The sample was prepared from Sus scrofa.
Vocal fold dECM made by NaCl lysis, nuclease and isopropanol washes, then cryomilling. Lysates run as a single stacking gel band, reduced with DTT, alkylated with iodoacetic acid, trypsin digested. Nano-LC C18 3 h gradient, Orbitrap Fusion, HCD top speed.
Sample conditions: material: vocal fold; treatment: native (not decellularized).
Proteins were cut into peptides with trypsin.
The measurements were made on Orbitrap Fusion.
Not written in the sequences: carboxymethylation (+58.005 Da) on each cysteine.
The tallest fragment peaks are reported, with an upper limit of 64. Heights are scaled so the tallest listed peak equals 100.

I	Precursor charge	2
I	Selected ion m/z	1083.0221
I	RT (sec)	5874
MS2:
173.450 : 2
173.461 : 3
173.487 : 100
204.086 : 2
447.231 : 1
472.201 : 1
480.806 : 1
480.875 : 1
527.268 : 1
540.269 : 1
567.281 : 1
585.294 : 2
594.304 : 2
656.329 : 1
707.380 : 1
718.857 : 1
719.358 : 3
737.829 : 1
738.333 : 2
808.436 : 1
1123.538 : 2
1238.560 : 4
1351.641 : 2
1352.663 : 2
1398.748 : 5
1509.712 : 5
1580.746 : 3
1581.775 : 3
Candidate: AAAEELAGTLDGEETLFQSGR
Reliability: secure, 99%
Mods: none | Elemental formula: C91H145N25O36 | Error: +0.6 ppm | Cleavages seen: 10 of 20 | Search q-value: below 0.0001 | Precursor neutral mass: 2164.030 Da
Marked peaks: 447.231 is y4; 472.201 is b5; 567.281 is b6-H2O; 585.294 is b6; 594.304 is y5; 656.329 is b7; 707.380 is y6; 808.436 is y7; 1123.538 is y10; 1238.560 is y11; 1351.641 is y12; 1509.712 is y14; 1580.746 is y15